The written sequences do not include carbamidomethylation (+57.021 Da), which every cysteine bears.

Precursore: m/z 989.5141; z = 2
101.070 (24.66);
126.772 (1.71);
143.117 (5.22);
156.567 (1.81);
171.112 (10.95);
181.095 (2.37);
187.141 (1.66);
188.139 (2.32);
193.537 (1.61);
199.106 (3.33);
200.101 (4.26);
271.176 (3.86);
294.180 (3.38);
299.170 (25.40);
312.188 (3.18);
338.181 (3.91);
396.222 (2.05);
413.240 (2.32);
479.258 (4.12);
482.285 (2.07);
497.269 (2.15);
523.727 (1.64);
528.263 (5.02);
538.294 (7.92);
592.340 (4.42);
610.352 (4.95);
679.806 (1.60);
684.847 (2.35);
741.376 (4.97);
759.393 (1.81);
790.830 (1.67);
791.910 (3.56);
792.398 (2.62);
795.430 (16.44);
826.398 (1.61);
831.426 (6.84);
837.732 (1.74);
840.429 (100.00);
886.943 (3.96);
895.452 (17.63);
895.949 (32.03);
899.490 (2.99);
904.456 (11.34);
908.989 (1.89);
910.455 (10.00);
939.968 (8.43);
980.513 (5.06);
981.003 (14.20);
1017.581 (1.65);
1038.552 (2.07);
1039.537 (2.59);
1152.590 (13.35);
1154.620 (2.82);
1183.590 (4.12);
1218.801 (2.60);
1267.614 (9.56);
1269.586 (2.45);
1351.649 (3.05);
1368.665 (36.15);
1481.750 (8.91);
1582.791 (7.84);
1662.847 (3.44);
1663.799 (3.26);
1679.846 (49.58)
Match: VAQPTITDNKDGTVTVRY - very strong
Modified residues: none | Chemical formula: C85H140N24O30 | Calculated mass: 1977.0167 Da | Precursor error: -1.6 ppm | Matched intensity: 90% | Backbone bonds with an ion: 13 of 17 | Protein: Filamin-A (FLNA, P21333) | Position in protein: 1815-1832 | Taxon: Homo sapiens | Observed mass: 1977.014 Da | Residues whose order the peaks leave open: G12-V14, T15-V16, R17-Y18
Fragment ions:
| m/z | ion |
|---|---|
| 101.07 | imm(Q) |
| 143.12 | a2 |
| 171.11 | b2 |
| 181.10 | int PT-H2O |
| 199.11 | int PT |
| 200.10 | int AQ |
| 271.18 | a3 |
| 294.18 | int PTI-H2O |
| 299.17 | b3 |
| 312.19 | int PTI |
| 338.18 | y2 |
| 396.22 | b4 |
| 413.24 | int PTIT |
| 479.26 | b5-H2O |
| 497.27 | b5 |
| 528.26 | int PTITD |
| 538.29 | y4 |
| 592.34 | b6-H2O |
| 610.35 | b6 |
| 741.38 | y13^2 |
| 791.91 | y14^2 |
| 795.43 | y7 |
| 831.43 | y15-H2O^2 |
| 840.43 | y15^2 |
| 895.45 | y16-H2O^2 |
| 895.95 | y16-NH3^2 |
| 904.46 | y16^2 |
| 910.46 | y8 |
| 939.97 | y17^2 |
| 980.51 | precursor-H2O^2 |
| 981.00 | precursor-NH3^2 |
| 1038.55 | y9 |
| 1152.59 | y10 |
| 1183.59 | b11 |
| 1267.61 | y11 |
| 1351.65 | y12-NH3 |
| 1368.67 | y12 |
| 1481.75 | y13 |
| 1582.79 | y14 |
| 1679.85 | y15 |

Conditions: Sampled organism(s): Homo sapiens. The fragments were produced by HCD.